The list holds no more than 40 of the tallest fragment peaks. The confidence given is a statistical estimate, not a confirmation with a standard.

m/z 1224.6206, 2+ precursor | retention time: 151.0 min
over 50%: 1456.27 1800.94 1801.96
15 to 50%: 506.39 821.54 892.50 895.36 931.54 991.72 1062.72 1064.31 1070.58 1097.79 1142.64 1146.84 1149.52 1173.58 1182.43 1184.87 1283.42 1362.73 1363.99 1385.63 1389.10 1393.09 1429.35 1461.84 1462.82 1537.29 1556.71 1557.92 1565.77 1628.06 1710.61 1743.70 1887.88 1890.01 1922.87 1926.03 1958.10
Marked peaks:
- y4, 506.39
- y7, 821.54
- y8, 892.50
- y9, 991.72
- y10, 1062.72
- y11, 1149.52
- y14, 1362.73
- y15, 1461.84
- y18, 1800.94
- y19, 1887.88
- b15, 1556.71
- b16, 1628.06
- b19-NH3, 1926.03
- y15 isotope, 1462.82
Best hit: (cam)-NEFLSPELVAAASAVADSLPFDK
ID confidence: 0.30
Next best: NE(cam)FLSPELVAAASAVADSLPFDK, probability 0.05
These differ only in where the modification sits.
Measured neutral mass: 2447.227 Da

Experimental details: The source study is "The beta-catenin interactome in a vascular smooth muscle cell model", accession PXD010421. Species sampled: Rattus norvegicus. Conditions of this sample: strain: A10 (ATCC CRL-1476); material: aortic vascular smooth muscle cells; medium: high glucose DMEM with 10% fetal bovine serum; treatment: rabbit serum control pull-down; extract: immunoprecipitate eluate. Digested with trypsin. Spectra from LTQ Orbitrap Elite, fragmentation method CID. Fragment masses are of low resolution, good to about 0.5 m/z.